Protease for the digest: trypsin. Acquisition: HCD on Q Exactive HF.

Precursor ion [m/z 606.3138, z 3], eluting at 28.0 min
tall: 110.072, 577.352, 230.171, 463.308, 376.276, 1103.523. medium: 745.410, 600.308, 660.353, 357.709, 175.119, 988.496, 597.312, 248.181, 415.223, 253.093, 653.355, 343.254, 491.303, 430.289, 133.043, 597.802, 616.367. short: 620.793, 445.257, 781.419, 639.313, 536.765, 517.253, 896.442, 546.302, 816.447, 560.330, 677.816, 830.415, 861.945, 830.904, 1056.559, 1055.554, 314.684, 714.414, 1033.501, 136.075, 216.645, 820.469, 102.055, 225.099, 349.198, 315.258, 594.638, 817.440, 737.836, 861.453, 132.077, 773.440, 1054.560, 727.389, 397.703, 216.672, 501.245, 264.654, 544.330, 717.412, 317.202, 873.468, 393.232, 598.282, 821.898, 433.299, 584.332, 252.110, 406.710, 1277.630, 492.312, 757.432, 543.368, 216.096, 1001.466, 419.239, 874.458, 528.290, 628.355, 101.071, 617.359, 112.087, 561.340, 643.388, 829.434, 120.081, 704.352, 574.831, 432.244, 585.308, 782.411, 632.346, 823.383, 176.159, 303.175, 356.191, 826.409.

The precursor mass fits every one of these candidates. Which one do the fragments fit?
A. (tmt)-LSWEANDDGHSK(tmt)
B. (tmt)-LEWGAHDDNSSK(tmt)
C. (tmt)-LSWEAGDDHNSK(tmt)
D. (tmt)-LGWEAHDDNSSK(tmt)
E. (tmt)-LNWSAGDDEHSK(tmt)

(tmt)-LSWEAGDDHNSK(tmt), labeled C. Counting the matched b and y ions gives 12 for A, 5 for B, 20 for C, 5 for D and 6 for E.

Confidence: 99%
Labelled peaks: 376.28 y1, 463.31 y2, 577.35 y3, 714.41 y4, 357.71 y4++, 829.43 y5, 415.22 y5++, 501.25 y7++, 536.77 y8++, 737.84 y11++, 343.25 b1, 430.29 b2, 616.37 b3, 745.41 b4, 816.45 b5, 873.47 b6, 988.50 b7, 1103.52 b8, 620.79 b9++, 677.82 b10++, 560.33 y3-NH3, 349.20 y4-NH3++, 406.71 y5-NH3++, 315.26 a1, 717.41 a4, 600.31 p-H2O+++, 225.10 internal DH-CO, 252.11 internal HN, 253.09 internal DH, 102.06 E immonium, 110.07 H immonium, 230.17 tag ion
Looks chimeric with: (tmt)-SQTNLTNC(cam)PFHDQPHLMR/4 at m/z 607.05, with 175.12 y1, 653.36 y5, 660.35 b4, 773.44 b5, 781.42 y6, 896.44 y7, 1033.50 y8, 1277.63 y10